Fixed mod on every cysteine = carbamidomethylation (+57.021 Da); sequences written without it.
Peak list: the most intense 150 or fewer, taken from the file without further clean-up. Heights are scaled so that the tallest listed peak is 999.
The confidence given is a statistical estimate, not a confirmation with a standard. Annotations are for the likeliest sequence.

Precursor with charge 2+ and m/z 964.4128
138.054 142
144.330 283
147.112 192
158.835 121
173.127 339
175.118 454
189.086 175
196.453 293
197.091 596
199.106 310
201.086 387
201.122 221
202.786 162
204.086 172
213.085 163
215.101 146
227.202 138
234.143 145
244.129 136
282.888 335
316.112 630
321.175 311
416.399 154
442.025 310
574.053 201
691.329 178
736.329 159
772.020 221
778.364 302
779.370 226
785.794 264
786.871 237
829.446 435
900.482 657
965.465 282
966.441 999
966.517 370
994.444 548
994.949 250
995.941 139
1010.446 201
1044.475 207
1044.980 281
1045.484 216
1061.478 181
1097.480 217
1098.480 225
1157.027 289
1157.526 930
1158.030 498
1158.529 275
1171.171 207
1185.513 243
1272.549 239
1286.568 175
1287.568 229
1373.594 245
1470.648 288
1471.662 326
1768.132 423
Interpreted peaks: 147.112 is y1; 234.143 is y2; 321.175 is y3; 691.329 is y7; 778.364 is y8; 1010.446 is y10; 1097.480 is y11; 215.101 is b2; 197.091 is b2-H2O; 779.370 is y8 iso1; 1098.480 is y11 iso1
Suggested sequence: (+42.01)-TAEDPTSSSTMSNNAASSK [highly likely, 90%]
Modifications: acetylation on the N-terminus; Molecular formula: C74H122N22O36S; Precursor mass error: -0.1 ppm; Share of listed intensity explained: 15%; Bonds covered: 8 of 18; Source protein: RNA-binding protein 47 (RBM47, A0A671X9A6); Position in protein: 2-20; Taxon: Sparus aurata; Stretches of unproven order: T1-A2, E3-S8, T10-M11, N13-A16

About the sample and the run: Species of origin: Sparus aurata. Recorded for this sample: material: skin mucus; treatment: hypoxia. The peptides result from digestion with trypsin. For these measurements the instrument was Q Exactive.